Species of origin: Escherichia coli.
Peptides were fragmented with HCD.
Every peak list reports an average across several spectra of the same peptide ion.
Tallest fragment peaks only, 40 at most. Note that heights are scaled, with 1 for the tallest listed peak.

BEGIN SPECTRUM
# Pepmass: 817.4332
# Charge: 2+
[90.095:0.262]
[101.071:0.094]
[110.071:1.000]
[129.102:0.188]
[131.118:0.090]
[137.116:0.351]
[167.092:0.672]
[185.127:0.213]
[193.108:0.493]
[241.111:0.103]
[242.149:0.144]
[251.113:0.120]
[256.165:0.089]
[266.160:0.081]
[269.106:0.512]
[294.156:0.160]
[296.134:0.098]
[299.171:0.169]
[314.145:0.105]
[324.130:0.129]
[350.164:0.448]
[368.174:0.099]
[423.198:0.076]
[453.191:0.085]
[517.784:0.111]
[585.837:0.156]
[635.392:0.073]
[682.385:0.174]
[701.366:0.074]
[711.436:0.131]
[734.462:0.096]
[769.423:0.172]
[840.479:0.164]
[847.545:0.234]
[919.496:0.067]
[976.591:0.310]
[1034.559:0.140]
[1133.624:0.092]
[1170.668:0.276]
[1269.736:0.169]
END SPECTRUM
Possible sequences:
1. HMVH(+57.02)E(+57.02)LVSNLR(+57.02)K, probability 55%
Matched peaks: 110.071: imm. H; 269.106: b2; 350.164: b3-18; 129.102: y1-18; 241.111: a2; 368.174: b3